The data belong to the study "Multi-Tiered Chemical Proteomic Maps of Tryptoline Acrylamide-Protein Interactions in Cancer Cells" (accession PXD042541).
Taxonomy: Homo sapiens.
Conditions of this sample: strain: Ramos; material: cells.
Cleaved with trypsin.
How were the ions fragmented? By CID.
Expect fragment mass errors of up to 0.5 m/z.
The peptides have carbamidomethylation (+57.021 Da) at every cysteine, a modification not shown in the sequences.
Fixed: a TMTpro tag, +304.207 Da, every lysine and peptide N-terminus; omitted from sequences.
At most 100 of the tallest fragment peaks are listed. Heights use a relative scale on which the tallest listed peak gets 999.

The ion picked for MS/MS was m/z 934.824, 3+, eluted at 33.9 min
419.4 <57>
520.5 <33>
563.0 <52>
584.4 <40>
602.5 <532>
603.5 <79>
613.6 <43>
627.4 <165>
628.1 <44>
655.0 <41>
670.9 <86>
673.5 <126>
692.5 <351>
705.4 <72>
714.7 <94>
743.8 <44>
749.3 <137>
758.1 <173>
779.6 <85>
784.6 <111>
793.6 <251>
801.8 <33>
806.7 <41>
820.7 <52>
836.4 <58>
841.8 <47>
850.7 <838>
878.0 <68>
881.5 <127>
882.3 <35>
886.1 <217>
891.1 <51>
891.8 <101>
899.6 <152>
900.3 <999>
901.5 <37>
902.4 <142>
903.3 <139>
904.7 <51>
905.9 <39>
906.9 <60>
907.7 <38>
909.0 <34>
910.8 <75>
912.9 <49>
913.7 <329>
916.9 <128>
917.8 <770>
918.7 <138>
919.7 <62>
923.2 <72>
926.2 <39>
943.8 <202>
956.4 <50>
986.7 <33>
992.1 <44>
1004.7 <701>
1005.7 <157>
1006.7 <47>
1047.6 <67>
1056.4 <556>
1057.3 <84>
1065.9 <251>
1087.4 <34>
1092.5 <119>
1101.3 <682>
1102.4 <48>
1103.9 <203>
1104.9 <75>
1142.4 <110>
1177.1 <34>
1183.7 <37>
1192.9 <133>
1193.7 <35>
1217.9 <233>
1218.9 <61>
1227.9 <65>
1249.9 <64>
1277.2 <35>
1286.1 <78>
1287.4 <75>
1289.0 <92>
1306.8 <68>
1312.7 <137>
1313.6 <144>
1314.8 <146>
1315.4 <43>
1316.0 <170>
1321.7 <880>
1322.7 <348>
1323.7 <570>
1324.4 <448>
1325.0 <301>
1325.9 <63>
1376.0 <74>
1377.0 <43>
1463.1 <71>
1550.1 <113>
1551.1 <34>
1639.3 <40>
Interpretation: NTGDKESSSANVSPFAPGVSSR (high, 99%)
PTMs: only the fixed ones | Calculated monoisotopic mass: 2801.4441 Da | Backbone bonds with an ion: 16 of 21 | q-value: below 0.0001 | From protein: HEAT repeat-containing protein 5B (HEATR5B, Q9P2D3) | Neutral mass: 2801.450 Da | Order not shown by the fragments: G3-D4, K5-E6, P17-V19
Annotation: 602.5 y6 | 673.5 y7 | 820.7 y8 | 917.8 y9 | 1004.7 y10 | 1103.9 y11 | 1217.9 y12 | 1289.0 y13 | 1376.0 y14 | 1463.1 y15 | 1550.1 y16 | 1056.4 y18^2 | 1142.4 y20^2 | 1192.9 y21^2 | 419.4 b1 | 520.5 b2 | 692.5 b4 | 714.7 b8^2 | 758.1 b9^2 | 793.6 b10^2 | 850.7 b11^2 | 900.3 b12^2 | 943.8 b13^2 | 1065.9 b15^2 | 1101.3 b16^2 | 1227.9 b19^2 | 1314.8 b21^2 | 899.6 y9-18 | 986.7 y10-18 | 1092.5 b16-18^2 | 603.5 y6 13C | 918.7 y9 13C | 1005.7 y10 13C | 1104.9 y11 13C | 1218.9 y12 13C | 1377.0 y14 13C | 1551.1 y16 13C